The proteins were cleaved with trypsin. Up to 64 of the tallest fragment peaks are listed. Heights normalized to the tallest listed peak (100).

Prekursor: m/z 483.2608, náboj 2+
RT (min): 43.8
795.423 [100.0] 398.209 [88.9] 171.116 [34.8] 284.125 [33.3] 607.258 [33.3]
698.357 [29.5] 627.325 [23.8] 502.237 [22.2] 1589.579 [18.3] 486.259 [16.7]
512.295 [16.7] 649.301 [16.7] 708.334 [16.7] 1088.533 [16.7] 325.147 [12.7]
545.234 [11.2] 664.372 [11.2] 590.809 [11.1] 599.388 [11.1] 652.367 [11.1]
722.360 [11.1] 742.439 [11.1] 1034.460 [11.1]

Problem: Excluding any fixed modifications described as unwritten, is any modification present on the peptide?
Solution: The answer is no.

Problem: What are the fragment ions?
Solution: y7 at 795.423 | y7++ at 398.209 | b2 at 171.116 | int(PAD) at 284.125 | y6 at 698.357 | y5 at 627.325 | int(PADFA) at 502.237 | y4 at 512.295 | int(PADFAF) at 649.301

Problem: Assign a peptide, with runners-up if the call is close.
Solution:
1) VAPADFAFK	firm

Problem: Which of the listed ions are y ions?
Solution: y4, y5, y6 and y7.